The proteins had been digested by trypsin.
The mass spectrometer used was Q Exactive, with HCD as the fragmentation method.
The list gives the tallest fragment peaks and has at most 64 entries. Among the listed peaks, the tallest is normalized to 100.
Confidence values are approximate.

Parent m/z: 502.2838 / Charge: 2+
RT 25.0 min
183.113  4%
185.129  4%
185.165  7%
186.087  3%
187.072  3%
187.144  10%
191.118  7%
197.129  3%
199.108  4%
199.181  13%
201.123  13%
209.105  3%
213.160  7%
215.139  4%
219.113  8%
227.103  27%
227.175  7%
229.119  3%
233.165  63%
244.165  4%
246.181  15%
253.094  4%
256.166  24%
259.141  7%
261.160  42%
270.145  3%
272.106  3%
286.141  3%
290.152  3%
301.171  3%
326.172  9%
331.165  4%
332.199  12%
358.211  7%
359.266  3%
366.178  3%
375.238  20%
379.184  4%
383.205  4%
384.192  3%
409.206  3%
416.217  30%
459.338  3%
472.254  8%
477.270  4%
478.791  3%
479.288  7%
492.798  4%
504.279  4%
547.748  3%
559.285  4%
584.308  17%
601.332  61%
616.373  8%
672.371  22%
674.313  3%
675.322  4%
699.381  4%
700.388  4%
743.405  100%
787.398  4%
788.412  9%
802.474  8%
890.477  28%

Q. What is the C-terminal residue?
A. Residue: arginine (R).

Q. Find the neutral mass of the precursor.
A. From (m/z − 1.00728) × 2 we get 1002.553 Da.

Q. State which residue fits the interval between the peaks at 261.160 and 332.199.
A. The residue mass of alanine (A) is 71.037, which matches the gap of 71.039.

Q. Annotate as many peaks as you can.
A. 375.238 = y3 +VTR, 504.279 = y4 +E, 601.332 = y5 +P, 301.171 = y5 2+, 672.371 = y6 +A, 743.405 = y7 +A, 890.477 = y8 +F, 261.160 = b2 +IF, 332.199 = b3 +A, 259.141 = y2-NH3, 358.211 = y3-NH3, 584.308 = y5-NH3, 233.165 = a2, 183.113 = int(VT-H2O), 191.118 = int(FA-CO), 199.108 = int(PE-CO), 201.123 = int(VT), 219.113 = int(FA), 227.103 = int(PE), 229.119 = int(EV), 290.152 = int(FAA), 326.172 = int(PEV)

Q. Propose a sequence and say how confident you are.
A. IFAAPEVTR (secure, 99%)

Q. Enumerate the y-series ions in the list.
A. y3, y4, y5, y6, y7 and y8.

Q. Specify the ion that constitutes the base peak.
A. Assignment for m/z 743.405: y7, i.e. the last 7 residues (AAPEVTR), charge 1+.